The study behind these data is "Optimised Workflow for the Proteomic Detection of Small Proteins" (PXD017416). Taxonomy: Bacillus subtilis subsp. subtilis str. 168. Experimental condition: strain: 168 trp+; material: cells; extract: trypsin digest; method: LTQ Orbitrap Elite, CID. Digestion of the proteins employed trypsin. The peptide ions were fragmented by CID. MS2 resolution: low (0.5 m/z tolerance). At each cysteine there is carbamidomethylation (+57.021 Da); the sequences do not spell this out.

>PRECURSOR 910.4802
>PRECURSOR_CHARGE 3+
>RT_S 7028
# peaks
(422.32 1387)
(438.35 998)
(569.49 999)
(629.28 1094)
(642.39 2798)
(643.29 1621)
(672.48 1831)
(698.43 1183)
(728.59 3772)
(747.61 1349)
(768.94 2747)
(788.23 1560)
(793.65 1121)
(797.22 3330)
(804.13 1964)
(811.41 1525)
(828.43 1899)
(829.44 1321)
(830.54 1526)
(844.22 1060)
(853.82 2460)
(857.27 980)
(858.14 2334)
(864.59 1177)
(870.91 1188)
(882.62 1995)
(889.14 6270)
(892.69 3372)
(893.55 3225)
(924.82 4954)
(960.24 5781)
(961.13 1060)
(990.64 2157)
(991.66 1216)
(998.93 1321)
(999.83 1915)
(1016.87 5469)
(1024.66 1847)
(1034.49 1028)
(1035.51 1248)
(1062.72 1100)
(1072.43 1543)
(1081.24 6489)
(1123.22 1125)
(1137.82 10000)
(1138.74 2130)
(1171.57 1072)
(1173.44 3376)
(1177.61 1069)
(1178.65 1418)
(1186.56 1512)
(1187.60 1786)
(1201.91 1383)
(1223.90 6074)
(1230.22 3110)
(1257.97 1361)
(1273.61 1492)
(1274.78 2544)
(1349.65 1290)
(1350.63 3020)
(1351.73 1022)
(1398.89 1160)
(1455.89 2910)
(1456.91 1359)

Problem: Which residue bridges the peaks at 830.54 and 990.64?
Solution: The peaks are 160.10 apart, matching cysteine (C) with carbamidomethylation with residue mass 160.03.

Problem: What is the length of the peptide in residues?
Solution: 27 residues.

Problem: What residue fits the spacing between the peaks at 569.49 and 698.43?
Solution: The difference is 128.94, which corresponds to glutamate (E), residue mass 129.04.

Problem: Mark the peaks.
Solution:
672.48 → y6
830.54 → y8 +GT
990.64 → y9 +C
1455.89 → y14
728.59 → y14^2
797.22 → y15^2 +H
853.82 → y16^2 +L
889.14 → y17^2 +A
924.82 → y18^2 +A
960.24 → y19^2 +A
1016.87 → y20^2 +L
1081.24 → y21^2 +E
1173.44 → y23^2 +AL
1223.90 → y24^2 +T
1273.61 → y25^2 +V
569.49 → b6
698.43 → b7 +E
882.62 → b9 +LA
1024.66 → b11 +AA
1274.78 → b13 +LH
870.91 → b18^2
1186.56 → b24^2
438.35 → b5-H2O
793.65 → b8-H2O
864.59 → b9-H2O
1137.82 → b12 or y22^2
991.66 → y9+i
1456.91 → y14+i

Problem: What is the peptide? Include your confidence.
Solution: PSVTALELAAALHPTPAVCGTPTDLAR
Est. probability: 0.99

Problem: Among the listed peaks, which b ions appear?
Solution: b6, b7, b9, b11, b13, b18 and b24.

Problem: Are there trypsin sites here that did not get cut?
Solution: No.

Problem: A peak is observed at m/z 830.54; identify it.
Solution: Peak m/z 830.54 -> y8: the last 8 residues (GTPTDLAR), charge 1+.

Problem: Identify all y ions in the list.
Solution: y6, y8, y9, y14, y15, y16, y17, y18, y19, y20, y21, y23, y24 and y25.